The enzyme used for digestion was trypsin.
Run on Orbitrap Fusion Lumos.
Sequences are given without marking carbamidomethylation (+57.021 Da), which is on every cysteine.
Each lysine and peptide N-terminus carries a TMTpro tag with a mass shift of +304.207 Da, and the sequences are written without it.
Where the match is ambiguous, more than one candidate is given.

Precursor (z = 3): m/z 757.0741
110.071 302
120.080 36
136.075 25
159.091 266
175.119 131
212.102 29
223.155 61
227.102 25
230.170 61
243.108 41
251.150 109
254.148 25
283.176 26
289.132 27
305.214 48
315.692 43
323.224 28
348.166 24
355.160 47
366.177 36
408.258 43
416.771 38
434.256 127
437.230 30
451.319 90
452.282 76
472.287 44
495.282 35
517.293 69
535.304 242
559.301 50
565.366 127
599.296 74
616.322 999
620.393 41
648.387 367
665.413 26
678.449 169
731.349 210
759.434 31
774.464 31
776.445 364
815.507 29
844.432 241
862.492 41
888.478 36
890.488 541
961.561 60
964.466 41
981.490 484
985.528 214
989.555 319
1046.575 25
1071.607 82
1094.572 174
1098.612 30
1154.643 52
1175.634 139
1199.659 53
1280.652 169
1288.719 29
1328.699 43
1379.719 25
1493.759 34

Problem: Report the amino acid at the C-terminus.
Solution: R, that is, arginine.

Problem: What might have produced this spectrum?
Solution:
* ETLQNVWIHLDGPGVMR (confidence 99%)

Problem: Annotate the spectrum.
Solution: 110.071 [imm(H)]; 159.091 [imm(W)]; 175.119 [y1]; 212.102 [GPG internal]; 223.155 [IH-CO internal]; 243.108 [QN internal]; 251.150 [IH internal]; 254.148 [PGV internal]; 289.132 [y2-NH3]; 305.214 [whole tag]; 366.177 [y7(2+)]; 434.256 [b1]; 437.230 [WIH internal]; 517.293 [b2-H2O]; 535.304 [b2]; 559.301 [y5]; 599.296 [y6-NH3]; 616.322 [y6]; 620.393 [a3]; 648.387 [b3]; 731.349 [y7]; 776.445 [b4]; 844.432 [y8]; 862.492 [a5]; 890.488 [b5]; 961.561 [a6]; 964.466 [y9-NH3]; 981.490 [y9]; 989.555 [b6]; 1094.572 [y10]; 1175.634 [b7]; 1280.652 [y11]; 1288.719 [b8]; 1379.719 [y12]; 1493.759 [y13]

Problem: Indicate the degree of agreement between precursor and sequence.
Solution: The m/z should be 757.0743 in theory, so the error is -0.2 ppm.

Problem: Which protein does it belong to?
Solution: Coagulation factor XIII A chain (F13a1, Q8BH61), residues 659 to 675.

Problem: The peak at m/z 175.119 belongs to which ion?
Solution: m/z 175.119 represents y1, namely the last residue (R), charge 1+.